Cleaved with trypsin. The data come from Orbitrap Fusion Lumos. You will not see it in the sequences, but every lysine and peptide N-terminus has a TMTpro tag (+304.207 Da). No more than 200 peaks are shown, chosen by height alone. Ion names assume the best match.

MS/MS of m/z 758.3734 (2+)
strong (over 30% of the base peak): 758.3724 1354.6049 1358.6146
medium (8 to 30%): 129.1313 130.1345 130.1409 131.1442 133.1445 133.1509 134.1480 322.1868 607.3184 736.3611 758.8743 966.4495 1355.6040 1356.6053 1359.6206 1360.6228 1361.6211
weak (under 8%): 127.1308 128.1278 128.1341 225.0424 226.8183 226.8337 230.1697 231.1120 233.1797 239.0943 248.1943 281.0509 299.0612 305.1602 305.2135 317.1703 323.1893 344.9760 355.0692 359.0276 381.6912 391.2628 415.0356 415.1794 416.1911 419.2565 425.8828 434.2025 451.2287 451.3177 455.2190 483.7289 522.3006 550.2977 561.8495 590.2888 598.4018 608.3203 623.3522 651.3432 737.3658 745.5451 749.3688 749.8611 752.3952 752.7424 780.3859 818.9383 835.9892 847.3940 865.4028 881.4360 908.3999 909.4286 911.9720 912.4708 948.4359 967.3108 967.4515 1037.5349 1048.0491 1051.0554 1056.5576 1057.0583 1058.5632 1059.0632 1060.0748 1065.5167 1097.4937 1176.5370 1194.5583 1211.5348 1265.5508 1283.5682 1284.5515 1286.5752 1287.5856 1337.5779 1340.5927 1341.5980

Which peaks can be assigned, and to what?
758.3724 -> prec++ | 130.1409 -> reporter ion | 322.1868 -> y2+ | 133.1445 -> reporter ion | 130.1345 -> reporter ion | 607.3184 -> y5+ | 966.4495 -> b6+ | 134.1480 -> reporter ion | 758.8743 -> prec++ iso1 | 131.1442 -> reporter ion | 129.1313 -> reporter ion | 133.1509 -> reporter ion | 736.3611 -> y6+ | 127.1308 -> reporter ion | 1194.5583 -> b8+ | 128.1341 -> reporter ion | 128.1278 -> reporter ion | 419.2565 -> b1+ | 1097.4937 -> y9+ | 1065.5167 -> b7+ | 909.4286 -> b5+ | 780.3859 -> b4+ | 550.2977 -> b2+ | 305.1602 -> y2-NH3+ | 749.8611 -> prec-NH3++ | 651.3432 -> b3+ | 749.3688 -> prec-H2O++ | 865.4028 -> y7+ | 305.2135 -> whole tag | 522.3006 -> a2+ | 881.4360 -> a5+ | 451.2287 -> y3+ | 967.4515 -> b6+ iso1 | 608.3203 -> y5+ iso1 | 483.7289 -> y8++ | 752.3952 -> a4+ | 323.1893 -> y2+ iso1 | 737.3658 -> y6+ iso1 | 391.2628 -> a1+ | 434.2025 -> y3-NH3+ | 847.3940 -> y7-H2O+ | 948.4359 -> b6-H2O+ | 415.1794 -> int(EEGV) | 590.2888 -> y5-NH3+ | 623.3522 -> a3+

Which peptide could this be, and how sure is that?
NMTEEGVEFR (99%)